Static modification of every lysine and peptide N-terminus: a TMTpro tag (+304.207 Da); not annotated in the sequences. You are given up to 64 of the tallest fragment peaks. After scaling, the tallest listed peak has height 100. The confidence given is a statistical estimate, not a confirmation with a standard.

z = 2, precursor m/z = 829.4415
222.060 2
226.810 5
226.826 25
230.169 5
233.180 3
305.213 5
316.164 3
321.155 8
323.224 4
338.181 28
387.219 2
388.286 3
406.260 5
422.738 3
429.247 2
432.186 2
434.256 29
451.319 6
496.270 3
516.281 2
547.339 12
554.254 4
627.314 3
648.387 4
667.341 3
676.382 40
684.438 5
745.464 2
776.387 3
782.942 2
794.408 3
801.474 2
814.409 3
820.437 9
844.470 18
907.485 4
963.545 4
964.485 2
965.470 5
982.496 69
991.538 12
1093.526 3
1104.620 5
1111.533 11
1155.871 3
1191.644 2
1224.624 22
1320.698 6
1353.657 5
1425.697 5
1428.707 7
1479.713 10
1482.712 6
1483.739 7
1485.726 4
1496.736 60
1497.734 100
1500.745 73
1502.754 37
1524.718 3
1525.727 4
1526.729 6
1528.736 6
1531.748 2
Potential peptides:
1. ELEPAFLSEYR, probability 99%
Matched intensity: 43%
Bond coverage: 8 of 10
Protein: DUF2799 domain-containing protein (Bd3567, Q6MHH7)
Position in protein: 142-152
Observed mass: 1656.868 Da
Residues the ladder does not order: P4-A5, Y10-R11
Labelled peaks:
m/z 305.213: whole tag
m/z 316.164: internal PAF
m/z 321.155: y2-NH3
m/z 338.181: y2
m/z 406.260: a1
m/z 429.247: internal PAFL
m/z 434.256: b1
m/z 516.281: internal PAFLS
m/z 547.339: b2
m/z 554.254: y4
m/z 648.387: a3
m/z 667.341: y5
m/z 676.382: b3
m/z 814.409: y6
m/z 820.437: prec-H2O²⁺
m/z 844.470: b5
m/z 963.545: a6
m/z 964.485: y8-H2O
m/z 965.470: y8-NH3
m/z 982.496: y8
m/z 991.538: b6
m/z 1093.526: y9-H2O
m/z 1104.620: b7
m/z 1111.533: y9
m/z 1191.644: b8
m/z 1224.624: y10
m/z 1320.698: b9

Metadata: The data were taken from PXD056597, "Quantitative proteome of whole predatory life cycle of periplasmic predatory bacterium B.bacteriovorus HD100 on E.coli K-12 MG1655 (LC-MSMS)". Sample: Bdellovibrio bacteriovorus HD100. Sample conditions: strain: HD100 and K-12 MG1655; material: cell pellet; genotype: wild type; medium: Ca/HEPES buffer. Enzymatic digestion was performed using trypsin. Recorded on Orbitrap Fusion Lumos.